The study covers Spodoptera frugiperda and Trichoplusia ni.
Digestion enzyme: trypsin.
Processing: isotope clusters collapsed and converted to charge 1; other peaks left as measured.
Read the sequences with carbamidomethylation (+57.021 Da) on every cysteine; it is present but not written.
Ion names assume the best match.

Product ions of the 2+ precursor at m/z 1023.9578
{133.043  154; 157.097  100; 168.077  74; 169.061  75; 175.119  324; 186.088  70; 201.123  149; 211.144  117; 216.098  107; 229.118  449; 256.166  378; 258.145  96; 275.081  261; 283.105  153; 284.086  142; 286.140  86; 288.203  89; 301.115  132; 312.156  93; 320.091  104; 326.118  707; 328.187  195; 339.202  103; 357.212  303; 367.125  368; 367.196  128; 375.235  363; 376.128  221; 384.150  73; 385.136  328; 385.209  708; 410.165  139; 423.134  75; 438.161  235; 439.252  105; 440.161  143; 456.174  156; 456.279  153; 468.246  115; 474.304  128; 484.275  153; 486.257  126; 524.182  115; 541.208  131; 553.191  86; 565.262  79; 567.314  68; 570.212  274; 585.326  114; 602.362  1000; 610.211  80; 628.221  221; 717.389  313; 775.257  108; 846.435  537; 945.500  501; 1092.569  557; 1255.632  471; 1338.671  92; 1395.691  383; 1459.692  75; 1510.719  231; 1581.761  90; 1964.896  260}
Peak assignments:
| m/z | ion |
|---|---|
| 175.119 | y1 +R |
| 288.203 | y2 +I |
| 375.235 | y3 +S |
| 474.304 | y4 +V |
| 602.362 | y6 +GA |
| 717.389 | y7 +D |
| 846.435 | y8 +E |
| 945.500 | y9 +V |
| 1092.569 | y10 +F |
| 1255.632 | y11 +Y |
| 1459.692 | y13 +GM(ox) |
| 186.088 | b2 +QG |
| 301.115 | b3 +D |
| 1338.671 | y12-CH4SO |
| 1395.691 | y13-CH4SO |
| 1510.719 | y14-CH4SO |
| 1581.761 | y15-CH4SO |
| 168.077 | b2-H2O |
| 169.061 | b2-NH3 |
| 283.105 | b3-H2O |
| 284.086 | b3-NH3 |
| 384.150 | b4-H2O |
| 385.136 | b4-NH3 |
| 456.174 | b5-NH3 |
| 570.212 | b6-H2O |
| 628.221 | b7-NH3 |
| 775.257 | b8-NH3 |
| 201.123 | SI internal |
| 229.118 | VE internal |
| 258.145 | AVS internal |
| 320.091 | DGM(ox) internal |
Leading candidate: QGDTADGM(ox)YFVEDGAVSIR, very strong, 99%
Mods: oxidation on M8; Molecular formula: C86H131N23O33S; Error: +0.5 ppm; Intensity explained: 56%; Cleavages seen: 13 of 18; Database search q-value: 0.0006; Source protein: cAMP-dependent protein kinase type II regulatory subunit (LOC118266314, A0A2H1V1E6); Precursor neutral mass: 2045.901 Da; Order taken from the database: Q1-G2, T4-D6, G7-M8, G14-A15